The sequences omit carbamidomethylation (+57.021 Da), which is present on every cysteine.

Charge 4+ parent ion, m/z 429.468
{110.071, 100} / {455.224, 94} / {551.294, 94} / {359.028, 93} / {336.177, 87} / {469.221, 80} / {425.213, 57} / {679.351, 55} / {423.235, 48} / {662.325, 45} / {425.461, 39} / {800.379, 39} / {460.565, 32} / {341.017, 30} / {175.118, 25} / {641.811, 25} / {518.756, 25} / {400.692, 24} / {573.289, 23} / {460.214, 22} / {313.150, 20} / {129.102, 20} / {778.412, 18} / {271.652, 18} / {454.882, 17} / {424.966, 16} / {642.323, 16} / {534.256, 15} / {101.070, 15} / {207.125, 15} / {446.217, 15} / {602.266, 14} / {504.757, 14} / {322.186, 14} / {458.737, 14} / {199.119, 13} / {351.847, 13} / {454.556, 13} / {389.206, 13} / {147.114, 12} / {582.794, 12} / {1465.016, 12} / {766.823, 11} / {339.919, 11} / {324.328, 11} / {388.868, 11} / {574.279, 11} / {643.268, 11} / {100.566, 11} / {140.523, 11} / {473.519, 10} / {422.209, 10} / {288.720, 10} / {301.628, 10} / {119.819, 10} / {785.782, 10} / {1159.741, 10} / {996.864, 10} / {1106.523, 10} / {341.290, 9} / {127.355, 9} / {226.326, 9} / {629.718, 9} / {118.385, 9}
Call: (ac)-RHPHTEHVQQTFR
Confidence: high
Could also be: none found
Molecular formula: C74H111N27O21; Calculated mass: 1713.8448 Da; Share of listed intensity explained: 60%; Bond coverage: 11 of 12; Protein: Heat shock protein beta-7 (HSPB7, Q9UBY9); Protein's organism: Homo sapiens; Measured neutral mass: 1713.843 Da; Residues the ladder does not order: T5-E6
Explained peaks:
imm Q 101.070
imm H 110.071
y1 175.118
b1 199.119
b7^3 313.150
y2 322.186
b2 336.177
b6^2 400.692
y3 423.235
precursor-H2O^4 424.966
precursor-NH3^4 425.213
precursor-NH3^4 iso1 425.461
b7-H2O^2 460.214
y11^3 460.565
b7^2 469.221
b8^2 518.756
y4 551.294
y9^2 573.289
b9-NH3^2 574.279
b9^2 582.794
int PHTEH 602.266
y10^2 641.811
y5-NH3 662.325
y5 679.351
y6 778.412
b6 800.379

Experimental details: The sample was prepared from Homo sapiens. enzyme=trypsin. Fragmented by HCD.